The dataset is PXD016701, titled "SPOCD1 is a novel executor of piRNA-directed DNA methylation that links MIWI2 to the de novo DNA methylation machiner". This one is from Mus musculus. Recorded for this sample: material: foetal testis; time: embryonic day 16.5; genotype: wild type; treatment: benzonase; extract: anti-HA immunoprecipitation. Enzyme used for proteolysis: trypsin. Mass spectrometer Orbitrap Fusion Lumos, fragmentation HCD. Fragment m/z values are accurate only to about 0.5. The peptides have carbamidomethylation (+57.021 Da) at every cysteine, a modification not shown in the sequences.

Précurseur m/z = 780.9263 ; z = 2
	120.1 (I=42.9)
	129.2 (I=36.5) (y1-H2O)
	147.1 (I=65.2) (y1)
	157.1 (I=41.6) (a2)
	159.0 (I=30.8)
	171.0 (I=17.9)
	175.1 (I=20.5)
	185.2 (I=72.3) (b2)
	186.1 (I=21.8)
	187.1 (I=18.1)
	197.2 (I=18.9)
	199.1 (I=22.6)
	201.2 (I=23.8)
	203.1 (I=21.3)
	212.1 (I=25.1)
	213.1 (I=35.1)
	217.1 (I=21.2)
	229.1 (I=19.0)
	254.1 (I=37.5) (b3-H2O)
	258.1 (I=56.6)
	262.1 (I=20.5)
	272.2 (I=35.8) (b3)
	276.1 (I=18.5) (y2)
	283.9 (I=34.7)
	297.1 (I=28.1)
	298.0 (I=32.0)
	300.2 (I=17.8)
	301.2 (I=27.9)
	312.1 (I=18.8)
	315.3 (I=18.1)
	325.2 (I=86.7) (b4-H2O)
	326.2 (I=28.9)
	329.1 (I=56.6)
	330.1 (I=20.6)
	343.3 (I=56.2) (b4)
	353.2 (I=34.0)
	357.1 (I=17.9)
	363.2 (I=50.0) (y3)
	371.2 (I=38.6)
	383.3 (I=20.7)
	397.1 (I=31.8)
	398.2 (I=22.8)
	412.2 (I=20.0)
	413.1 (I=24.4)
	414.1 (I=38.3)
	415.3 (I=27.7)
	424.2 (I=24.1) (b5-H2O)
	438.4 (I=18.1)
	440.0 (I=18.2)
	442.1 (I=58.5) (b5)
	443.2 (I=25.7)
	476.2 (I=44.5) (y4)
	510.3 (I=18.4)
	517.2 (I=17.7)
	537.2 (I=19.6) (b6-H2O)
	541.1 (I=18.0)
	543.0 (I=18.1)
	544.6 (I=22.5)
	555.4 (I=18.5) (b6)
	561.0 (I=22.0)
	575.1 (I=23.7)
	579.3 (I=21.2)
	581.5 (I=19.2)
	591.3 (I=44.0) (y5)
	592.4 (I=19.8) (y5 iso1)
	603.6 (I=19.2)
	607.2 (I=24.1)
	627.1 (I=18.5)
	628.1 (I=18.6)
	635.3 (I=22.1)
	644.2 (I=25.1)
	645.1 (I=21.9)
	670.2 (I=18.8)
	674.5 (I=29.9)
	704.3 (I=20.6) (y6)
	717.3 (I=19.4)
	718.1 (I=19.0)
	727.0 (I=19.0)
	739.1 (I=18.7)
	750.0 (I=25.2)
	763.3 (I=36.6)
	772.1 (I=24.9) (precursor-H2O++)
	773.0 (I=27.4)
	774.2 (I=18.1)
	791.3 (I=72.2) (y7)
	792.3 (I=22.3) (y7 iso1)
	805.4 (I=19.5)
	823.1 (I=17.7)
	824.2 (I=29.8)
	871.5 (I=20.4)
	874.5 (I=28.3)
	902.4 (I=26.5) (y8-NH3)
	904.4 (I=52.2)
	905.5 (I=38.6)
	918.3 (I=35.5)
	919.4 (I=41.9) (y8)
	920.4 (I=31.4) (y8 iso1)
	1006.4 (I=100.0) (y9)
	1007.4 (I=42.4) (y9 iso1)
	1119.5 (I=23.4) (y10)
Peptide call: LASAVLSQSLDLSEK (confidence 99%)
Precursor error: -1.7 ppm; Intensity explained: 38%; Bonds covered: 13 of 14; Taxon: Mus musculus; Neutral mass: 1559.838 Da